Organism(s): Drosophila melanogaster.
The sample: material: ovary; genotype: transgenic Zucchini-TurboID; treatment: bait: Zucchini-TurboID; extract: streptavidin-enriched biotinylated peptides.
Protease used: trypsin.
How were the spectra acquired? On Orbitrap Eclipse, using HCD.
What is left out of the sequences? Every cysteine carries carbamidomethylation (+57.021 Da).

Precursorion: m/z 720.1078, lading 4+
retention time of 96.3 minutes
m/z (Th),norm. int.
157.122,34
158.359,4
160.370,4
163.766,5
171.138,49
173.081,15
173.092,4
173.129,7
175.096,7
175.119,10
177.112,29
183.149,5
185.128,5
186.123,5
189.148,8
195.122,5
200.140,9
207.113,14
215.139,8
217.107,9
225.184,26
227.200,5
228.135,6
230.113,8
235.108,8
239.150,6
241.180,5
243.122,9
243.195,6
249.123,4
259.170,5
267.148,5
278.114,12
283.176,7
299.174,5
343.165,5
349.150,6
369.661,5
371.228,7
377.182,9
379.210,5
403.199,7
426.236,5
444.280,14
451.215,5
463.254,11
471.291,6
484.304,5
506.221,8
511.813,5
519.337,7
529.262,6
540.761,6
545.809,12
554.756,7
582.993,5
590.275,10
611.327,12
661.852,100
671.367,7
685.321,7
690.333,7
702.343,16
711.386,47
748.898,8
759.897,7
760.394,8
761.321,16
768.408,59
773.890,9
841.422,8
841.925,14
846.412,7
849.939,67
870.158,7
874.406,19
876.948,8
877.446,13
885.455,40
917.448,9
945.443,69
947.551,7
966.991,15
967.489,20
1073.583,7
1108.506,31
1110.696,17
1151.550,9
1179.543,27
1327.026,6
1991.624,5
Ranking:
  SDDVRGMLAYAYNVTMSLIQNRGFR - 0.99
Error: -1.4 ppm
Share of listed intensity explained: 58%
Backbone bonds with an ion: 12 of 24
From protein: 26S proteasome non-ATPase regulatory subunit 1 (Rpn2, Q9V3P6)
Position in protein: 170-194
Order not shown by the fragments: S1-M7, S17-R22, G23-F24
Fragment ions: 175.12 = y1 | 379.21 = y3 | 545.81 = y9++ | 611.33 = y10++ | 661.85 = y11++ | 711.39 = y12++ | 768.41 = y13++ | 849.94 = y14++ | 885.46 = y15++ | 966.99 = y16++ | 761.32 = b7 | 874.41 = b8 | 945.44 = b9 | 1108.51 = b10 | 554.76 = b10++ | 1179.54 = b11 | 590.28 = b11++ | 1073.58 = y9-NH3 | 759.90 = y13-NH3++ | 841.42 = y14-NH3++ | 876.95 = y15-NH3++ | 846.41 = a8 | 917.45 = a9 | 1151.55 = a11 | 185.13 = int LA | 207.11 = int AY-CO | 235.11 = int AY | 278.11 = int YN | 349.15 = int AYN | 377.18 = int YNV | 760.39 = y13-NH3++ M+1 | 841.93 = y14-NH3++ M+1 | 877.45 = y15-NH3++ M+1 | 967.49 = y16++ M+1